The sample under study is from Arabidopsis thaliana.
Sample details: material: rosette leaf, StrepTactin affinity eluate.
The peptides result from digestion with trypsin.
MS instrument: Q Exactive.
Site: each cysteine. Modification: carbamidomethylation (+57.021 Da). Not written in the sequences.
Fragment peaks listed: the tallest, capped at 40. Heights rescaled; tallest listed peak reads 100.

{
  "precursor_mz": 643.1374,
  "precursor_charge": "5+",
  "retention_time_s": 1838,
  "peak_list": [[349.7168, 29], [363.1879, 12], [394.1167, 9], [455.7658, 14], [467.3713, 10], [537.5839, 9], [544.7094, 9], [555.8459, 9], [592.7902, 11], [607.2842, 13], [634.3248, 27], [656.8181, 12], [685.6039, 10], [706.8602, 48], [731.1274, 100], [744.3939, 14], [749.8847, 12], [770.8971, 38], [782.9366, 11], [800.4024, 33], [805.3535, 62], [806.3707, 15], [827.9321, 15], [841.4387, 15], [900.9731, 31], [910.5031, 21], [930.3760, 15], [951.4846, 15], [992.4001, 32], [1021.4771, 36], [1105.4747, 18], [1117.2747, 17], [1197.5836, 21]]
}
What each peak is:
349.7168,y6²⁺
910.5031,y8
455.7658,y8²⁺
592.7902,y10²⁺
706.8602,y12²⁺
770.8971,y13²⁺
900.9731,y15²⁺
607.2842,b10²⁺
656.8181,b11²⁺
800.4024,b20³⁺
827.9321,b14-NH3²⁺
Leading candidate: YKALSEKYDDVVFLKLDCNPDNRPLAK
Match probability: 90%
Chemical formula: C144H227N37O44S
Theoretical neutral mass: 3210.6383 Da
Bonds covered: 9 of 26